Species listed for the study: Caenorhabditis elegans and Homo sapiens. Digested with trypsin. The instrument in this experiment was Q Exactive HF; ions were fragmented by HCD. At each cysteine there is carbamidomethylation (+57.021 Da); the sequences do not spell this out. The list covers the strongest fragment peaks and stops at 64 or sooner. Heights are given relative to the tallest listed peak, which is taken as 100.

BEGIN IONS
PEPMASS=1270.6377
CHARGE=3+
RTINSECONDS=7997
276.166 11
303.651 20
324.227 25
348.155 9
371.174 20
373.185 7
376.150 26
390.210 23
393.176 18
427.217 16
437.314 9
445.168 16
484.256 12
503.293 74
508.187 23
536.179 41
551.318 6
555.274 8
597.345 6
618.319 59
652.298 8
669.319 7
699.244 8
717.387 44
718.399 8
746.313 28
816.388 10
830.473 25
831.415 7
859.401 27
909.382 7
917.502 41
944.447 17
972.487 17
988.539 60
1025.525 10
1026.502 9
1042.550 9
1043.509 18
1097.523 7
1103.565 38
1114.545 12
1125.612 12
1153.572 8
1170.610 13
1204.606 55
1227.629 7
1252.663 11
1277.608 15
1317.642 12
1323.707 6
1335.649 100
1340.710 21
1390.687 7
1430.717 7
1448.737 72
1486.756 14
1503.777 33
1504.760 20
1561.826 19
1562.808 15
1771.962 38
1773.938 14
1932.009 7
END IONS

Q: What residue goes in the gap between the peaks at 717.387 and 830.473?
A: The residue matching the gap of 113.086 is leucine or isoleucine (L/I), residue mass 113.084.

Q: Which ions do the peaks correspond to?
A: 276.166 [y2]; 324.227 [b3]; 371.174 [CPL internal]; 373.185 [y3-NH3]; 376.150 [YPD internal]; 390.210 [y3]; 427.217 [PTLD internal]; 437.314 [PLLI internal]; 484.256 [CPLL internal]; 503.293 [y4]; 536.179 [PDYC internal]; 555.274 [PTLDQ internal]; 618.319 [y5]; 669.319 [PTLDQN internal]; 717.387 [y6]; 746.313 [PDYCPL internal]; 830.473 [y7]; 917.502 [y8]; 988.539 [y9]; 1025.525 [b9-NH3]; 1042.550 [b9]; 1103.565 [y10]; 1170.610 [b10]; 1204.606 [y11]; 1252.663 [b11-NH3]; 1317.642 [y12-H2O]; 1335.649 [y12]; 1340.710 [b12]; 1430.717 [y13-H2O]; 1448.737 [y13]; 1486.756 [b13-NH3]; 1503.777 [b13]; 1561.826 [y14]; 1771.962 [y16]

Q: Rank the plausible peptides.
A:
- LLPTLDQNFQVAYPDYCPLLIMTDASLVDLNTR (99%)

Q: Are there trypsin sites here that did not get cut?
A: No missed cleavages.

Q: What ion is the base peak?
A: The ion at m/z 1335.649 is y12, corresponding to the last 12 residues (MTDASLVDLNTR), charge 1+.